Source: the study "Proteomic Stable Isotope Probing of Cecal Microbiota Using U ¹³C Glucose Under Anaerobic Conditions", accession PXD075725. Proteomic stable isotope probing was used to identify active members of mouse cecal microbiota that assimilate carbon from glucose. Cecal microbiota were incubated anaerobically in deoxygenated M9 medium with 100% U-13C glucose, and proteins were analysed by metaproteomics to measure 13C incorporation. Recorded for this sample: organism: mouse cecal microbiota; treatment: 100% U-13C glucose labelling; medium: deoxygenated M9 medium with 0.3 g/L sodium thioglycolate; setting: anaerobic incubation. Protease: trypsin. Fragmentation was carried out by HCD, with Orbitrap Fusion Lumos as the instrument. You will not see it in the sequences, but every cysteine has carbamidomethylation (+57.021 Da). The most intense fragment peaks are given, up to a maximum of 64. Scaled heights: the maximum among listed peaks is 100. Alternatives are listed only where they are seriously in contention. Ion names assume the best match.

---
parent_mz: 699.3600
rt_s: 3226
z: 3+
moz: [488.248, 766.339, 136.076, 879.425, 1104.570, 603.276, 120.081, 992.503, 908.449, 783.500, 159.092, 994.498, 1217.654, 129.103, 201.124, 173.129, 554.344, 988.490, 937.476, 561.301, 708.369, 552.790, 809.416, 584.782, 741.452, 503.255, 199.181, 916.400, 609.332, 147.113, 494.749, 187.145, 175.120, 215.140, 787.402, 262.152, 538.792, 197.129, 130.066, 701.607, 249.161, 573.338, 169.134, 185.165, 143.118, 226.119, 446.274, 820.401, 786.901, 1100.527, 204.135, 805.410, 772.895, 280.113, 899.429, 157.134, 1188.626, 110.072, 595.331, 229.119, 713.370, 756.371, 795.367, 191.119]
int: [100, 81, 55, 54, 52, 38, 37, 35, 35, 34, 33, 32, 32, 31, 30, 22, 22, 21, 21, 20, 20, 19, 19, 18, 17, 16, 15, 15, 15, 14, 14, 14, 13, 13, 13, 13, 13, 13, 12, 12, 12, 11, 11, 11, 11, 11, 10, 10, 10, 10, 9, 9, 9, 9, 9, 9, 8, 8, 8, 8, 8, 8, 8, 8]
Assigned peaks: 175.120 = y1 +R, 262.152 = y2 +S, 488.248 = y4 +PE, 603.276 = y5 +D, 766.339 = y6 +Y, 879.425 = y7 +L, 992.503 = y8 +I, 1188.626 = y10 +PV, 201.124 = b2 +LS, 795.367 = b8, 908.449 = b9 +L, 503.255 = b10²⁺ +P, 1104.570 = b11 +V, 552.790 = b11²⁺, 1217.654 = b12 +I, 609.332 = b12²⁺, 173.129 = a2, 169.134 = internal PV-CO, 197.129 = internal PV, 110.072 = immonium H, 136.076 = immonium Y
Likeliest peptide: LSESPSHGLPVILYDPESR (0.99)
Molecular formula: C93H146N24O31
Calculated mass: 2095.0586 Da
Backbone bonds with an ion: 11 of 18
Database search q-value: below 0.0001